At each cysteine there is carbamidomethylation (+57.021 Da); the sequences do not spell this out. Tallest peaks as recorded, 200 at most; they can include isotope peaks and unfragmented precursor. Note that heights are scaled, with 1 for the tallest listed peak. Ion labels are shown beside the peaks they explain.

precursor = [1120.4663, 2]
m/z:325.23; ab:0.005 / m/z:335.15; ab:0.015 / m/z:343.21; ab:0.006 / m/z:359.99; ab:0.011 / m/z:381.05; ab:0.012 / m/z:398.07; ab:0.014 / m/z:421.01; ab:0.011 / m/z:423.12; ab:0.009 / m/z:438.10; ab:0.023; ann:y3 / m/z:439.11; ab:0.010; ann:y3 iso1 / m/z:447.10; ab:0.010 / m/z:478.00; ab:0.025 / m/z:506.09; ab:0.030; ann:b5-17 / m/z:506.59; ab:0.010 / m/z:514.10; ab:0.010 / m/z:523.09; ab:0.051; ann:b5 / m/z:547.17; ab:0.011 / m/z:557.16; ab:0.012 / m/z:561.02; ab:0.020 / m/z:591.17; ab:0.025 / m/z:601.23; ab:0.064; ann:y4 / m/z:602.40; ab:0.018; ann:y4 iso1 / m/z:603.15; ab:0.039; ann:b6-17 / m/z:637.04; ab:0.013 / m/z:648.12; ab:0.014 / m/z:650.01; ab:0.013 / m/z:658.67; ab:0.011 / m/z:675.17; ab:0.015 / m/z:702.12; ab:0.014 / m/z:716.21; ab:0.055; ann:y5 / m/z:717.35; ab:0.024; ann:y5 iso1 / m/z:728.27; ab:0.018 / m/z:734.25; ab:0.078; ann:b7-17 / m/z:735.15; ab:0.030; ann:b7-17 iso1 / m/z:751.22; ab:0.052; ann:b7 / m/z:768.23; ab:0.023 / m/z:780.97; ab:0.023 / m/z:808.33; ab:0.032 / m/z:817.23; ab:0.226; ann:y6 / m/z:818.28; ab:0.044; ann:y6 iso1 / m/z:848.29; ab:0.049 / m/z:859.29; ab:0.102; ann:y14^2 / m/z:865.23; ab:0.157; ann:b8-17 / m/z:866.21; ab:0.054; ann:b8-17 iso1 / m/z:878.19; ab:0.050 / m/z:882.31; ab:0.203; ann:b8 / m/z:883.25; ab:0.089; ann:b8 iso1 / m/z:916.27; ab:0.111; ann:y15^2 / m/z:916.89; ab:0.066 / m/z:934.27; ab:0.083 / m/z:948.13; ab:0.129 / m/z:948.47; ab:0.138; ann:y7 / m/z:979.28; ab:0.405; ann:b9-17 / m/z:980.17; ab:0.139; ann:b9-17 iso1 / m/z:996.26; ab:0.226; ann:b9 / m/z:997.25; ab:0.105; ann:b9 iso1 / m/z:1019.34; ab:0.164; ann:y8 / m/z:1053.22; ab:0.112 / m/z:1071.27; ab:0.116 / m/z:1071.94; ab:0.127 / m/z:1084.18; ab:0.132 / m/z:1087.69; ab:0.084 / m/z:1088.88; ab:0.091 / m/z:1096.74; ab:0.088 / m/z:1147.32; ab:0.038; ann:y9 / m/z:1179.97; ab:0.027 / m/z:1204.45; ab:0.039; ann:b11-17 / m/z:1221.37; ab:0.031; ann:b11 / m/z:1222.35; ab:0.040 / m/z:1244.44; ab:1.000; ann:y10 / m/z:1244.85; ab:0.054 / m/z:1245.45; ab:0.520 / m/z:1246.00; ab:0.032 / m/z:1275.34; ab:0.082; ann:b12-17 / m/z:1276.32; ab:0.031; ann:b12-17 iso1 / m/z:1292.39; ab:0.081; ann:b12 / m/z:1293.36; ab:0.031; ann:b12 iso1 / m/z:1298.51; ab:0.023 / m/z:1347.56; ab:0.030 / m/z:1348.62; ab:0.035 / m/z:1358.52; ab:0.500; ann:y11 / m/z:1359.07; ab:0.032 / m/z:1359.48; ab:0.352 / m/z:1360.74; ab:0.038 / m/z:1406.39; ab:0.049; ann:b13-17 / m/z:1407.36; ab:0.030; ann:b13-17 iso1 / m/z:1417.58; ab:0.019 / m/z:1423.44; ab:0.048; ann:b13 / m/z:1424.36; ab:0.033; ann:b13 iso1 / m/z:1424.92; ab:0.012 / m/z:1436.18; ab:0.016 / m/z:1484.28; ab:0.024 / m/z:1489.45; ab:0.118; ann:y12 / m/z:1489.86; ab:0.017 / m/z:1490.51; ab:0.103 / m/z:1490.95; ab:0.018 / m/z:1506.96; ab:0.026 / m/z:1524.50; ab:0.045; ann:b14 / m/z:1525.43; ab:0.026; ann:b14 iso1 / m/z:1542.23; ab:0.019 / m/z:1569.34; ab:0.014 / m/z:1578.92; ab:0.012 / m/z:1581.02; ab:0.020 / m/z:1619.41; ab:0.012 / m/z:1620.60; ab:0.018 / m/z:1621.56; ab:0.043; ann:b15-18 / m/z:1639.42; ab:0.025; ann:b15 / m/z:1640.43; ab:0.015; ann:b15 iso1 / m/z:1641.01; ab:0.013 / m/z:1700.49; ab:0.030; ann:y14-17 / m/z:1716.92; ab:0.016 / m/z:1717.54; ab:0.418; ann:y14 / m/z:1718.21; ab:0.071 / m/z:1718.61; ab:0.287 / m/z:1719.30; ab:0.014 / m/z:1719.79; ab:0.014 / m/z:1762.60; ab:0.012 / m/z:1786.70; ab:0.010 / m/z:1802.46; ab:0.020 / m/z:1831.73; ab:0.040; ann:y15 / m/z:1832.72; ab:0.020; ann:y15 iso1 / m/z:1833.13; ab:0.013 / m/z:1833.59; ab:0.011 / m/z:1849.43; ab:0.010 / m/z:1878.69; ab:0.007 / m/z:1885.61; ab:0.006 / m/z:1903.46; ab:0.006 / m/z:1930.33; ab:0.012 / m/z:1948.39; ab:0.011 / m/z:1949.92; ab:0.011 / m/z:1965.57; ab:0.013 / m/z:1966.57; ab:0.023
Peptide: MGGYNPMMNPQAMTDYYQK (99%)
PTMs: none | Chemical formula: C96H142N24O30S4 | Monoisotopic mass: 2238.9207 Da | Error: -1.2 ppm | Intensity explained: 60% | Cleavages seen: 12 of 18 | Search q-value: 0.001 | From protein: Nuclear polyadenylated RNA-binding protein 4 (HRP1, Q99383) | Protein positions: 361-379 | Organism: Saccharomyces cerevisiae | Termini: one end was not made by the enzyme | Order taken from the database: M1-Y4, P6-M7, Y17-K19

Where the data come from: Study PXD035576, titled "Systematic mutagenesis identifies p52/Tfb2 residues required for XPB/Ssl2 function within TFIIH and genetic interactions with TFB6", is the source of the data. The sample originates from Saccharomyces cerevisiae. Conditions of this sample: material: Rad3-protein A immunoprecipitate (TFIIH) from whole-cell extract; medium: CSM minus leucine; extract: IgG pull-down, TEV elution, trypsin digest. Digest: trypsin. MS/MS acquired on Orbitrap Eclipse. MS2 resolution: low (0.5 m/z tolerance).